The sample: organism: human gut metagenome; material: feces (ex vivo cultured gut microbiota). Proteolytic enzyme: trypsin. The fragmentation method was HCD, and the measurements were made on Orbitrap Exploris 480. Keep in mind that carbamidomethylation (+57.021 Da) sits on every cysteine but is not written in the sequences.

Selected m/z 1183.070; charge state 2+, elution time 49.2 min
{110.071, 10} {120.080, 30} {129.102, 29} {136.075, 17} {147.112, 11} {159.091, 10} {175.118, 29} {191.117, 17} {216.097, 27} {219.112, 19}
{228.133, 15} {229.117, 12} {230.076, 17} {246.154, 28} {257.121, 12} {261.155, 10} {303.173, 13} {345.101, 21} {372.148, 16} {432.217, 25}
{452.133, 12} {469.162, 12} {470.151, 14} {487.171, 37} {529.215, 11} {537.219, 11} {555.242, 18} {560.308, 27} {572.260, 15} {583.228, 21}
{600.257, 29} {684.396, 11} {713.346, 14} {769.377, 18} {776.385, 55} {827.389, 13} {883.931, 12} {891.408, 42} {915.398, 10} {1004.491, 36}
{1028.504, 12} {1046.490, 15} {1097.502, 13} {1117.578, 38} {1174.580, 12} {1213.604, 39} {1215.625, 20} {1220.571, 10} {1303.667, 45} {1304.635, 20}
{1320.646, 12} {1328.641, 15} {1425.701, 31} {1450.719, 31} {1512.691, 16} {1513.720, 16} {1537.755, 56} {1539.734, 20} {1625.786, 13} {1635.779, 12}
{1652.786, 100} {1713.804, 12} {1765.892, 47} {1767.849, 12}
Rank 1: AANDDLLN[Deamidated]SFWLLDSEKGEAR (0.99)
Monoisotopic mass: 2364.1234 Da | Share of listed intensity explained: 58% | Bonds covered: 16 of 20 | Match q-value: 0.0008
Explained peaks:
{110.071, 10} [?] {120.080, 30} [F immonium] {129.102, 29} [?] {136.075, 17} [?] {147.112, 11} [?] {159.091, 10} [W immonium] {175.118, 29} [y1] {191.117, 17} [?] {216.097, 27} [?] {219.112, 19} [?]
{228.133, 15} [?] {229.117, 12} [int DL] {230.076, 17} [int ND] {246.154, 28} [y2] {257.121, 12} [b3] {261.155, 10} [?] {303.173, 13} [?] {345.101, 21} [int NDD] {372.148, 16} [b4] {432.217, 25} [y4]
{452.133, 12} [?] {469.162, 12} [b5-H2O] {470.151, 14} [b5-NH3] {487.171, 37} [b5] {529.215, 11} [?] {537.219, 11} [?] {555.242, 18} [?] {560.308, 27} [y5] {572.260, 15} [a6] {583.228, 21} [b6-NH3]
{600.257, 29} [b6] {684.396, 11} [?] {713.346, 14} [b7] {769.377, 18} [y13^2] {776.385, 55} [y7] {827.389, 13} [?] {883.931, 12} [?] {891.408, 42} [y8] {915.398, 10} [b9] {1004.491, 36} [y9]
{1028.504, 12} [?] {1046.490, 15} [y18-NH3^2] {1097.502, 13} [?] {1117.578, 38} [y10] {1174.580, 12} [?] {1213.604, 39} [?] {1215.625, 20} [?] {1220.571, 10} [?] {1303.667, 45} [y11] {1304.635, 20} [?]
{1320.646, 12} [?] {1328.641, 15} [?] {1425.701, 31} [?] {1450.719, 31} [y12] {1512.691, 16} [?] {1513.720, 16} [?] {1537.755, 56} [y13] {1539.734, 20} [?] {1625.786, 13} [?] {1635.779, 12} [?]
{1652.786, 100} [y14] {1713.804, 12} [?] {1765.892, 47} [?] {1767.849, 12} [?]